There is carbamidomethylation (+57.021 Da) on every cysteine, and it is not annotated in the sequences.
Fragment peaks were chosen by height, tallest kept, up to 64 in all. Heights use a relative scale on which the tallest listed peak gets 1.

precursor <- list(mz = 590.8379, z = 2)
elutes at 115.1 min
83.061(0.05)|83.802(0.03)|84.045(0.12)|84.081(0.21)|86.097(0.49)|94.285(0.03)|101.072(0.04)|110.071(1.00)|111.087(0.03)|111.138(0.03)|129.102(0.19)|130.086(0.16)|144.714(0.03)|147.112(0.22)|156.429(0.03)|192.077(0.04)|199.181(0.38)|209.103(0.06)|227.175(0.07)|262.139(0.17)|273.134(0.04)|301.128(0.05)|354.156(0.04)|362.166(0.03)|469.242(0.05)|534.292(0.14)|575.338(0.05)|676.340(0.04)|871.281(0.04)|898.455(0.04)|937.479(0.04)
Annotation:
y1 147.112
y2 262.139
y5 575.338
y9^2 534.292
b2 227.175
y1-18 129.102
y1-17 130.086
y8-17 937.479
y8-17^2 469.242
b6-17 676.340
a2 199.181
imm. Q-17 84.045
imm. K-17 84.081
imm. L/I 86.097
imm. Q 101.072
imm. H 110.071
Shortlist:
1. IIQNHSIIDK, 98%
Mods: none
Theoretical neutral mass: 1179.6612 Da
Species: Helicobacter pylori
Observed mass: 1179.661 Da
Residues whose order the peaks leave open: Q3-H5, S6-I8

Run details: Digestion: trypsin.